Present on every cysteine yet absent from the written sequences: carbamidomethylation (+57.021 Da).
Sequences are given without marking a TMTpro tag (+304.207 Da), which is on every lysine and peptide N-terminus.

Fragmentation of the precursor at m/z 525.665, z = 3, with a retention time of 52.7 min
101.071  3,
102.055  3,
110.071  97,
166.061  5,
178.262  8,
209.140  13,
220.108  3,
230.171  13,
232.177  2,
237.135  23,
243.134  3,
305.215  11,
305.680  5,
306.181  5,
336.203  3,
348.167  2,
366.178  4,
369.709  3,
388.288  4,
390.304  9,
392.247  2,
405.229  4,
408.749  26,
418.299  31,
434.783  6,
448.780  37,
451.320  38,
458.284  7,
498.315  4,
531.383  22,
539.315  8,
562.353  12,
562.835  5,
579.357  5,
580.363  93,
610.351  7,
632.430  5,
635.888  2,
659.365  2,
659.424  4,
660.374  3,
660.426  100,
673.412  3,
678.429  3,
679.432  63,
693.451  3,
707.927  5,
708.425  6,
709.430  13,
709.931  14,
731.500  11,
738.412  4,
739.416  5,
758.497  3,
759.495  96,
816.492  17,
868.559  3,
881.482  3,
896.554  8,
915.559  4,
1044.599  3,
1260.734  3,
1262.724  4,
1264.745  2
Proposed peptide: IIEVHVEK - firm
Formula: C60[13C]14H125N13[15N]4O19
Calculated mass: 1573.9689 Da
Share of listed intensity explained: 82%
Bond coverage: 7 of 7
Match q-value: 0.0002
Ion assignments: 102.055 is immonium E | 110.071 is immonium H | 209.140 is internal-VH-CO | 237.135 is internal-VH | 243.134 is internal-IE | 305.215 is tag ion | 336.203 is internal-VHV | 348.167 is internal-EVH-H2O | 366.178 is internal-EVH | 390.304 is a1 | 408.749 is y4²⁺ | 418.299 is b1 | 448.780 is b5²⁺ | 451.320 is y1 | 458.284 is y5²⁺ | 498.315 is b6²⁺ | 531.383 is b2 | 562.353 is y2-H2O | 562.835 is b7²⁺ | 580.363 is y2 | 632.430 is a3 | 660.426 is b3 | 679.432 is y3 | 731.500 is a4 | 759.495 is b4 | 816.492 is y4 | 868.559 is a5 | 896.554 is b5 | 915.559 is y5 | 1044.599 is y6

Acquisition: Taxon: Mus musculus. The sample: material: heart. Proteolysis was carried out with trypsin. Acquisition: HCD on Orbitrap Fusion Lumos.